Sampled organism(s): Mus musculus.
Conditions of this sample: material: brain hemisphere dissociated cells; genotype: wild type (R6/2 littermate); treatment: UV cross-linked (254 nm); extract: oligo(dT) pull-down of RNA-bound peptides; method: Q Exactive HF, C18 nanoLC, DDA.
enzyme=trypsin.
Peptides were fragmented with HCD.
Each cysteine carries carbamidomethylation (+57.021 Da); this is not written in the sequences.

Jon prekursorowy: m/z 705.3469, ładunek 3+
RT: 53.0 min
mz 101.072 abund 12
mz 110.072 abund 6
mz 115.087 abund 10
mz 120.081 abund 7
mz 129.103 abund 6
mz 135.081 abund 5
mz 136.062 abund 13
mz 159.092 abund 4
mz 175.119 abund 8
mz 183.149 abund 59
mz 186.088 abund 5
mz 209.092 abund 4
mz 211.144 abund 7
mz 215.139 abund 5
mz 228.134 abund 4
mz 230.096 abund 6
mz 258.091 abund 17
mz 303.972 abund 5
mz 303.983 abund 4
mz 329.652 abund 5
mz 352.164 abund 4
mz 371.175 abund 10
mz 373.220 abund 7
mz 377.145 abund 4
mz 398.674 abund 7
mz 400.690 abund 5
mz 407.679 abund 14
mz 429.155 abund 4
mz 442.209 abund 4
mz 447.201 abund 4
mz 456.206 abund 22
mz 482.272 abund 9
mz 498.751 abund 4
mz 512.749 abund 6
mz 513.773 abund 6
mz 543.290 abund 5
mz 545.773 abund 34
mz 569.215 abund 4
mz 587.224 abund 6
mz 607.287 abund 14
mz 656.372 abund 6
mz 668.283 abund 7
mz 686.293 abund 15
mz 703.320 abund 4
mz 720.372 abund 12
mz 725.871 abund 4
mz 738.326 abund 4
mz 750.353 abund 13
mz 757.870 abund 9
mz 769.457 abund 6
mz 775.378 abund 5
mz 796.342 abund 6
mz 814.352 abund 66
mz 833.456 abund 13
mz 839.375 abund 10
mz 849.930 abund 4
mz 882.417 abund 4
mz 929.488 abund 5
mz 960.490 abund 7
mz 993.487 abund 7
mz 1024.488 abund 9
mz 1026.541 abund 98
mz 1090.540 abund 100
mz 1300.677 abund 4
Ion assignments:
101.07 Q immonium
110.07 H immonium
175.12 y1
183.15 internal-PI-CO
211.14 internal-PI
228.13 internal-VQ
230.10 internal-PC-CO
258.09 internal-PC
371.18 internal-IPC
373.22 y3
398.67 b8-H2O(2+)
407.68 b8(2+)
429.16 b4
447.20 b9-H2O(2+)
456.21 b9(2+)
512.75 b10(2+)
513.77 y9-CH4SO(2+)
543.29 y5-CH4SO
545.77 y9(2+)
569.22 b6-H2O
587.22 b6
607.29 y5
656.37 y6-CH4SO
668.28 b7-H2O
686.29 b7
720.37 y6
750.35 b8-CH4SO
769.46 y7-CH4SO
796.34 b8-H2O
814.35 b8
833.46 y7
929.49 y8-CH4SO
960.49 b10-CH4SO
993.49 y8
1024.49 b10
1026.54 y9-CH4SO
1090.54 y9
1300.68 y11
Ranked matches:
#1 GSHM(+15.99)GTVQPIPCLLSM(+15.99)PTR - 0.99
Monoisotopic mass: 2113.0119 Da
Protein: Constitutive coactivator of PPAR-gamma-like protein 1 (FAM120A, Q6A0A9)
Location: 518-536
Taxon: Mus musculus
Measured neutral mass: 2113.019 Da
Residues whose order the peaks leave open: G1-M4, G5-T6, S15-M16, P17-T18